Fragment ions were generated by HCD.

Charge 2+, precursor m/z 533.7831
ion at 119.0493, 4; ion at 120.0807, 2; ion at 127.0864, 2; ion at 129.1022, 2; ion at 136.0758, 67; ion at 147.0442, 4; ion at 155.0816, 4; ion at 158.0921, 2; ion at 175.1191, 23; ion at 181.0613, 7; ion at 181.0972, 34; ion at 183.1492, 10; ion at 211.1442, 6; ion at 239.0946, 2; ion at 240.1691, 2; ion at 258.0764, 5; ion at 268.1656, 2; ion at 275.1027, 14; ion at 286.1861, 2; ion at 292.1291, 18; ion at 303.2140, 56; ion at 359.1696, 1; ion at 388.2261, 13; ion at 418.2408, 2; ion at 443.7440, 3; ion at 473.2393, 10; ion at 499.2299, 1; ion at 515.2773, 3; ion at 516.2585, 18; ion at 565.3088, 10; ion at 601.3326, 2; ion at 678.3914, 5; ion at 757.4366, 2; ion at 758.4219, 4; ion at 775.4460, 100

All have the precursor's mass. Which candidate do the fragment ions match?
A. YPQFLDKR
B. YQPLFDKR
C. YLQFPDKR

Option B, YQPLFDKR. Matches (b and y ions) = 4 for A, 8 for B and 3 for C.

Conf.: 0.90
Fragment matches: 175.12: y1; 303.21: y2; 418.24: y3; 565.31: y4; 678.39: y5; 775.45: y6; 388.23: y6++; 292.13: b2; 158.09: y1-NH3; 286.19: y2-NH3; 757.44: y6-H2O; 758.42: y6-NH3; 443.74: y7-NH3++; 275.10: b2-NH3; 183.15: int(PL-CO); 211.14: int(PL); 473.24: int(PLFD); 601.33: int(PLFDK); 120.08: imm(F); 136.08: imm(Y)